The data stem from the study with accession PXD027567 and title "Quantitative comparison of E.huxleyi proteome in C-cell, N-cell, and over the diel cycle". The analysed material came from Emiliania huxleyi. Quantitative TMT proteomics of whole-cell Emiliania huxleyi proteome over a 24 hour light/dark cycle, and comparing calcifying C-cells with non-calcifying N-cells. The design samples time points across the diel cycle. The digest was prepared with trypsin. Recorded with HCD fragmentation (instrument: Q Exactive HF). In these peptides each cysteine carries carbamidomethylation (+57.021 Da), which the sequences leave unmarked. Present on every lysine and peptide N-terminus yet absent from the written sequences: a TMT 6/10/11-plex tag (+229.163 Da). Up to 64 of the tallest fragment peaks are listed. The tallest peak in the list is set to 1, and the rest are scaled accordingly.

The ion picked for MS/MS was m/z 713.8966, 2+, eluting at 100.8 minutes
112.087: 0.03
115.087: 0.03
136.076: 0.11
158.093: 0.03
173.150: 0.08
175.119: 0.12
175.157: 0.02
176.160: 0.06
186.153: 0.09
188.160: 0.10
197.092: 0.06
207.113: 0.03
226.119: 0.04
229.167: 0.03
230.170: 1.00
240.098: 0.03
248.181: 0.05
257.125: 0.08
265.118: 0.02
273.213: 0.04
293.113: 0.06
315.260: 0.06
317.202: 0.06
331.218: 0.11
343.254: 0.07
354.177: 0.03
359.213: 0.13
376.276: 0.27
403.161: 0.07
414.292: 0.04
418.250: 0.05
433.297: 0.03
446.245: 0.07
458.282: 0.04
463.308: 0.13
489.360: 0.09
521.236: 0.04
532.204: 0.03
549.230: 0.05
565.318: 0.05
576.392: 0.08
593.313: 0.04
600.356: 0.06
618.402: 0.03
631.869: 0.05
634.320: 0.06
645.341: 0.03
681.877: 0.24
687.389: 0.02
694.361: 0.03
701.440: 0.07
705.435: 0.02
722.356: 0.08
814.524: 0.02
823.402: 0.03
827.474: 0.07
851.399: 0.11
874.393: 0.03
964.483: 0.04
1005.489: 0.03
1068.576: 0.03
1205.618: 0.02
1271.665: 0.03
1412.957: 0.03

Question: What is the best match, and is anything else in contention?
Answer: ESFEEISK
Match probability: 99%

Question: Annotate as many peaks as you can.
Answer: [(376.28, "y1"), (463.31, "y2"), (576.39, "y3"), (705.44, "y4"), (1068.58, "y7"), (359.21, "b1"), (446.25, "b2"), (593.31, "b3"), (722.36, "b4"), (851.40, "b5"), (964.48, "b6"), (331.22, "a1"), (418.25, "a2"), (565.32, "a3"), (694.36, "a4"), (823.40, "a5"), (230.17, "tag ion")]